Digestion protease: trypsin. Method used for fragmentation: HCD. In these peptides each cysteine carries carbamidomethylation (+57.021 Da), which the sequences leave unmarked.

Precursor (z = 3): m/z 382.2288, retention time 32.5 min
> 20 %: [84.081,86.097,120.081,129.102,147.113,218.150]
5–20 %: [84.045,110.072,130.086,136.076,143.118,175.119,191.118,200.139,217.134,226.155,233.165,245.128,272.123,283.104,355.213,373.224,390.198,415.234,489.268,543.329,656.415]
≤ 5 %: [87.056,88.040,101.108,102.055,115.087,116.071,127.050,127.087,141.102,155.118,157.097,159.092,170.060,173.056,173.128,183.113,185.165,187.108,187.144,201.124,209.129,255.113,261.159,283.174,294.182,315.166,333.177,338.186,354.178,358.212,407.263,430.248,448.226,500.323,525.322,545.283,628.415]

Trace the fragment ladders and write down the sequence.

For the precursor at m/z 382.2288 in charge state 3+, the neutral mass is 1143.665 Da.

The y ions, taken from the C-terminus, build up from water plus a proton (19.018):
y1 147.113: +128.095 = K
y2 218.150: +71.037 = A
y3 333.177: +115.027 = D
y4 390.198: +57.021 = G
y5 489.268: +99.070 = V
Last y ion to whole peptide (MH+): 655.40 = an open gap

b ladder, read from the N-terminal end, beginning with a proton (1.007):
b2 226.155: +225.148 = a mass that would fit K + P
b3 373.224: +147.069 = F
b5 543.329: +170.105 = a mass that would fit A + V, or G + L/I
b6 656.415: +113.086 = L/I

What the steps support is <gap 225.148>F<gap 170.105>LVGDAK; they leave the rest open. Mass does not tell L from I, so L stands for either.

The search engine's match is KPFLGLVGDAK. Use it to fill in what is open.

225.148 = KP (calculated 225.148)
170.105 = LG (calculated 170.106)
Its calculated mass is 1143.665 Da, and the precursor gives 1143.665.

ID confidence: 99%
Matched peaks:
84.081  imm. K-NH3
86.097  imm. L/I
88.040  imm. D
101.108  a1
120.081  imm. F
129.102  y1-H2O
130.086  y1-NH3
147.113  y1
157.097  internal VG
173.056  internal GD
200.139  y2-H2O
201.124  y2-NH3
209.129  b2-NH3
217.134  internal PF-CO
218.150  y2
226.155  b2
233.165  internal FL-CO
245.128  internal PF
261.159  internal FL
272.123  internal VGD
315.166  y3-H2O
333.177  y3
355.213  b3-H2O
358.212  internal PFL
373.224  b3
390.198  y4
415.234  internal PFLG
489.268  y5
525.322  b5-H2O
543.329  b5
628.415  a6
656.415  b6